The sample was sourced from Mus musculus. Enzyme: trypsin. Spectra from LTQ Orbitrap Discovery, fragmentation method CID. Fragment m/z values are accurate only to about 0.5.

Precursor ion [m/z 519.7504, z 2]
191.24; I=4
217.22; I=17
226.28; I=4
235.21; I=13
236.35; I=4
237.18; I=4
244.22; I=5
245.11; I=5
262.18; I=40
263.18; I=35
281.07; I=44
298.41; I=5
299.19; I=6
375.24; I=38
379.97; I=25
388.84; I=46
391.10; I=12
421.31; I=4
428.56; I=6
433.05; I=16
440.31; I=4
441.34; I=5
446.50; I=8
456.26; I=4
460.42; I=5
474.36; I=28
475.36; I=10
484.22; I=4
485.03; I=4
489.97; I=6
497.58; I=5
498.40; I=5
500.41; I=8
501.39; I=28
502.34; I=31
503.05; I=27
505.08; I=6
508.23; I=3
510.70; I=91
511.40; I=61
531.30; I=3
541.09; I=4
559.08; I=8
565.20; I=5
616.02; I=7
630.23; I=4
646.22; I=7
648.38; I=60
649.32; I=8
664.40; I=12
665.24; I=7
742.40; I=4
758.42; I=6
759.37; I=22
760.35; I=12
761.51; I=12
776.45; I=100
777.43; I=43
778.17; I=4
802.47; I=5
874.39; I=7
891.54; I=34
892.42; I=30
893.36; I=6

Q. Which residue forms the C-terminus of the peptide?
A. Residue: lysine (K).

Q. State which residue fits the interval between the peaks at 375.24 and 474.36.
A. A residue mass of 99.07, that of valine (V), matches the observed gap of 99.12.

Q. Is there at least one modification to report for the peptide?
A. Yes. To be listed: propionamide on C4.

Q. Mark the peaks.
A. {"262.18": "y2 +DK", "375.24": "y3 +L", "474.36": "y4 +V", "648.38": "y5 +C[Propionamide]", "776.45": "y6 +Q", "388.84": "y6²⁺", "891.54": "y7 +D", "391.10": "b3 +FDQ", "565.20": "b4 +C[Propionamide]", "664.40": "b5 +V", "244.22": "y2-H2O", "456.26": "y4-H2O", "758.42": "y6-H2O", "379.97": "y6-H2O²⁺", "646.22": "b5-H2O", "759.37": "b6-H2O", "235.21": "a2", "510.70": "p-H2O²⁺", "475.36": "y4 13C", "649.32": "y5 13C"}

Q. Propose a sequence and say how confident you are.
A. {"FDQC[Propionamide]VLDK": "probable, 90%"}

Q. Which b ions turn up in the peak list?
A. b3, b4 and b5.

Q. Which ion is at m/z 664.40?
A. m/z 664.40 = b5; the first 5 residues (FDQCV), charge 1+.